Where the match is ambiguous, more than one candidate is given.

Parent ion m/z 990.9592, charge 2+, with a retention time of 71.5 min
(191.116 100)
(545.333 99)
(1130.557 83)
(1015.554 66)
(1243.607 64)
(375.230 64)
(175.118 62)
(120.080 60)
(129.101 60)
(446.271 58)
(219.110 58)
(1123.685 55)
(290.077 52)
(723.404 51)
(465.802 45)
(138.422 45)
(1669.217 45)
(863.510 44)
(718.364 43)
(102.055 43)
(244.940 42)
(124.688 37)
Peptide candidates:
#1 AFEC(cam)ETLDNNEIVASIR: 0.90
PTMs: carbamidomethylation on C4
Elemental formula: C83H133N23O31S
Share of listed intensity explained: 58%
Backbone bonds with an ion: 7 of 16
Protein match: Sperm acrosome membrane-associated protein 1 (SPACA1, Q2YDG7)
Residues: 165-181
Species: Bos taurus
Precursor neutral mass: 1979.904 Da
Identified fragments:
- y1, 175.118
- y3, 375.230
- y4, 446.271
- y5, 545.333
- y9, 1015.554
- y10, 1130.557
- b2, 219.110
- a2, 191.116
- int. EC(cam), 290.077
- immonium E, 102.055
- immonium F, 120.080

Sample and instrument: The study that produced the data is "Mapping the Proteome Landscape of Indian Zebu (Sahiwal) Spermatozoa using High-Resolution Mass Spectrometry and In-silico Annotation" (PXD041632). The sample originates from Bos taurus. Global proteome profiling of spermatozoa from the Indian zebu cattle breed Sahiwal, aiming at a comprehensive catalogue of sperm proteins with sub-organellar and Gene Ontology annotation. Peptides were fractionated by high pH reversed-phase chromatography and analysed in duplicate; there are no comparison groups. Sample details: strain: Sahiwal; material: spermatozoa. Enzyme used for proteolysis: trypsin. Data acquired on maXis.